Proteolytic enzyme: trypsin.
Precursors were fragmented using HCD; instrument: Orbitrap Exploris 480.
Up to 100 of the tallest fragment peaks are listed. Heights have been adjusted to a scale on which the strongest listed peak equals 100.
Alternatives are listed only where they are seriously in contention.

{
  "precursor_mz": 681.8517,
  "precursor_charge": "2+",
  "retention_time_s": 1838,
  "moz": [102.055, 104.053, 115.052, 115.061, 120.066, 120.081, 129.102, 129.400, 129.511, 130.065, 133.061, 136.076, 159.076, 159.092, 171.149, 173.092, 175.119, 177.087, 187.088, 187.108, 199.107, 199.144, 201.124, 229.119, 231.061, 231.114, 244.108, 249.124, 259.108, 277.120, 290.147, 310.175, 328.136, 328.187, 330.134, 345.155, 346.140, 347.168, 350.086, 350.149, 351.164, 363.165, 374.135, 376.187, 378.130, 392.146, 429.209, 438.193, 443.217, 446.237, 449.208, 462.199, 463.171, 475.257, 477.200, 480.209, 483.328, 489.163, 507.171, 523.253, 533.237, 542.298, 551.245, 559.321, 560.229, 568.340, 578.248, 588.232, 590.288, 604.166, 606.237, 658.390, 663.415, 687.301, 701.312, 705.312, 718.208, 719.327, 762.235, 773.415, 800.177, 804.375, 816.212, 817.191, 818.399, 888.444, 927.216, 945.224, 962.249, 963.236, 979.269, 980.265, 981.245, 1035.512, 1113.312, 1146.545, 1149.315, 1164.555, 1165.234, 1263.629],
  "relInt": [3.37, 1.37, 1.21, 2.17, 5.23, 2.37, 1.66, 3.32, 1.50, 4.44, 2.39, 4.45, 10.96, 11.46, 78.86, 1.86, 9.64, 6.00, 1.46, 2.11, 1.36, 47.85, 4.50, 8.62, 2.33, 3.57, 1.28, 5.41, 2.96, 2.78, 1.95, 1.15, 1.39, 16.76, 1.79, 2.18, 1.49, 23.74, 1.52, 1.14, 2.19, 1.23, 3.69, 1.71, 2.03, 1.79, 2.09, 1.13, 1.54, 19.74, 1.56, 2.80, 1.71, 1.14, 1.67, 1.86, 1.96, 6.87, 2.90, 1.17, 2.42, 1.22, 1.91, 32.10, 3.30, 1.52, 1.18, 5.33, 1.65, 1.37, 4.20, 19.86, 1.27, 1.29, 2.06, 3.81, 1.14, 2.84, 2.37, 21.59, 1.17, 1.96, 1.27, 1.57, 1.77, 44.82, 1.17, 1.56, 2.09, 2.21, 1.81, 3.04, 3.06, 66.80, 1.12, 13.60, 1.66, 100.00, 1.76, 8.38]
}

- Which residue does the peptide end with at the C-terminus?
  R (arginine).

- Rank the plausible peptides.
  VVEFDDVLVGDR
Probability correct: 99%
Alternative assignments: nothing close

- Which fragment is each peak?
  m/z 1164.56: y10
m/z 171.15: a2
m/z 1035.51: y9
m/z 199.14: b2
m/z 888.44: y8
m/z 559.32: y5
m/z 347.17: y3
m/z 773.42: y7
m/z 658.39: y6
m/z 446.24: y4
m/z 328.19: b3
m/z 1146.55: y10-H2O
m/z 175.12: y1
m/z 229.12: VE internal
m/z 1263.63: y11
m/z 249.12: EF-CO internal
m/z 201.12: VE-CO internal
m/z 705.31: b6
m/z 374.14: EFD-H2O internal
m/z 102.06: E immonium
m/z 259.11: EF-H2O internal
m/z 507.17: EFDD internal
m/z 277.12: EF internal
m/z 120.08: F immonium
m/z 231.06: DD internal
m/z 429.21: y4-NH3
m/z 378.13: FDD internal
m/z 804.38: b7
m/z 290.15: y2
m/z 392.15: EFD internal
m/z 376.19: VEF internal
m/z 477.20: FDDV internal
m/z 590.29: b5
m/z 443.22: DDVL internal
m/z 687.30: b6-H2O
m/z 542.30: y5-NH3
m/z 310.18: b3-H2O
m/z 475.26: b4